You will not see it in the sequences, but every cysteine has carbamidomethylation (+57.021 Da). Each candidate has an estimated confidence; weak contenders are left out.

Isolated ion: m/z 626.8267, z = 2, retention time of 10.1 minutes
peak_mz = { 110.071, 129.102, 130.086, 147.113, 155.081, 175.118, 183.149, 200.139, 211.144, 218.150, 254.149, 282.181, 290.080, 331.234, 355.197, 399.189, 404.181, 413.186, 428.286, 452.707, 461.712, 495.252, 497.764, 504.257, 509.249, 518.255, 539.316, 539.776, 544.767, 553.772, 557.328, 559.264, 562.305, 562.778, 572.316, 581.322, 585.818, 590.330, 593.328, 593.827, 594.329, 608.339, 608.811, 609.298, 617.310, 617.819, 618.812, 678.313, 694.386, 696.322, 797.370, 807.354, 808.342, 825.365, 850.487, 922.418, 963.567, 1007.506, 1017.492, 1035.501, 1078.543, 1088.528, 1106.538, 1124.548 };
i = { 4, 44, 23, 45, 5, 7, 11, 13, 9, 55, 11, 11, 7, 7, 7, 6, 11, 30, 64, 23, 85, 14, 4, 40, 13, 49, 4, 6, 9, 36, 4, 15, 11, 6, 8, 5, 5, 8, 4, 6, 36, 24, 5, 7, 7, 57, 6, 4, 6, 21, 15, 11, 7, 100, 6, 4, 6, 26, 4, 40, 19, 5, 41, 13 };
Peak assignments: y1 = 147.11, y2 = 218.15, y3 = 331.23, y4 = 428.29, y5 = 557.33, y6 = 694.39, y7 = 850.49, y8 = 963.57, y9^2+ = 562.31, b2 = 290.08, b4 = 559.26, b5 = 696.32, b6 = 825.37, b6^2+ = 413.19, b7 = 922.42, b7^2+ = 461.71, b8 = 1035.50, b8^2+ = 518.26, b9 = 1106.54, b9^2+ = 553.77, y1-18 = 129.10, y1-17 = 130.09, y2-18 = 200.14, y5-18 = 539.32, b5-18 = 678.31, b6-18 = 807.35, b6-17 = 808.34, b6-18^2+ = 404.18, b7-18^2+ = 452.71, b8-18 = 1017.49, b8-18^2+ = 509.25, b9-18 = 1088.53, b9-18^2+ = 544.77, a6 = 797.37, a8 = 1007.51, a9 = 1078.54, prec-18^2+ = 617.82, internal PL-28 = 183.15, internal PL = 211.14, internal PLA = 282.18, imm. H = 110.07
Peptide: ECIRHEPLAK
Reliability: almost certain, 99%
Mods: only the fixed ones | Chemical formula: C53H89N17O16S | Precursor error: -0.4 ppm | Share of listed intensity explained: 80% | Residues the ladder does not order: none

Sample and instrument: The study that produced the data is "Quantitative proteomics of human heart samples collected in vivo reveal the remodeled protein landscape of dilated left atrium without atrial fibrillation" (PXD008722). Sample species: Homo sapiens. Conditions of this sample: material: right atrium biopsy; clinical group: mitral valve regurgitation; fraction: 3. Peptides were produced with trypsin as the protease. Recorded with HCD fragmentation (instrument: Q Exactive).